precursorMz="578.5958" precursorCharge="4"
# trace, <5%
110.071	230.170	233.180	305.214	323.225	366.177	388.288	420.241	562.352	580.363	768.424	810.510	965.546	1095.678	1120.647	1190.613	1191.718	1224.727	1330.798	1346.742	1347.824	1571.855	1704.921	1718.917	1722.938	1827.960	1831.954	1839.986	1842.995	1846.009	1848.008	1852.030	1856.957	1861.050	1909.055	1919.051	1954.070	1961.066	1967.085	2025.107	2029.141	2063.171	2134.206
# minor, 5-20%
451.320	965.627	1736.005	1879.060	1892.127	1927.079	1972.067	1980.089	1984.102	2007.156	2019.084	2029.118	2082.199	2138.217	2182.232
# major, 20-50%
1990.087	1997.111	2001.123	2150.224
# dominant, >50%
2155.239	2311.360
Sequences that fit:
1. (+304.21)-DLK(+304.21)PERPVGMEK(+304.21) (confidence 90%)
Formula: C84[13C]21H178N20[15N]6O28S; Theoretical neutral mass: 2310.3551 Da; Error: -0.4 ppm; Intensity explained: 20%; Cleavages seen: 7 of 11; Measured neutral mass: 2310.354 Da; Order not shown by the fragments: L2-K3, P4-E5, P7-V8, G9-M10
Peak identities: {"2311.360": "precursor", "965.627": "b3", "451.320": "y1", "1892.127": "y11", "1346.742": "y9", "420.241": "b1", "768.424": "y4", "1330.798": "b6-NH3", "305.214": "tag ion", "1861.050": "b11", "580.363": "y2", "562.352": "y2-H2O", "1191.718": "b5", "1120.647": "y7", "1347.824": "b6"}

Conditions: This sample is of Rattus norvegicus origin. Conditions of this sample: material: hippocampus; time: young adult (8 weeks old at start); tmt mix: ethanol gavage and water gavage rats; fraction: 6. Proteins were cut into peptides with trypsin. Recorded on Q Exactive HF.